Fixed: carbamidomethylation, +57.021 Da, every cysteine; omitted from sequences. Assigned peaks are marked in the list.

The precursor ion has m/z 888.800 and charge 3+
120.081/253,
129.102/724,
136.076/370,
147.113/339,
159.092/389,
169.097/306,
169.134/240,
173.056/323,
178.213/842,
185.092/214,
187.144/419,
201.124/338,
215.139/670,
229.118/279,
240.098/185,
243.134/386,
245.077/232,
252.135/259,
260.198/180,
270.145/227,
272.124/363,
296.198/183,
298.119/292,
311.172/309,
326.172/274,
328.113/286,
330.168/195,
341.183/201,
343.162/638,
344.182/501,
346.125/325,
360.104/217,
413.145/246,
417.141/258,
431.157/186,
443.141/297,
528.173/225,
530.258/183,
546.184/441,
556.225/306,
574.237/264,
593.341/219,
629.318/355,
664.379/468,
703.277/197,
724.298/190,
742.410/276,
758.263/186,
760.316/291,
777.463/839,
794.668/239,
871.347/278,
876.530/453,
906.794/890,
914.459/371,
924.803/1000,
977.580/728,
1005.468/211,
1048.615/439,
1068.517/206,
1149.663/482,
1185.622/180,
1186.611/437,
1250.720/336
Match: unknown

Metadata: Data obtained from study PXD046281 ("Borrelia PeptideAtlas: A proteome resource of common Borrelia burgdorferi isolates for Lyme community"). The sample analysed here came from Borreliella burgdorferi. Experimental condition: run type: fraction series; strain: B31-5A4; extract: total proteome, high pH reversed-phase fractionation; fraction: fraction 5.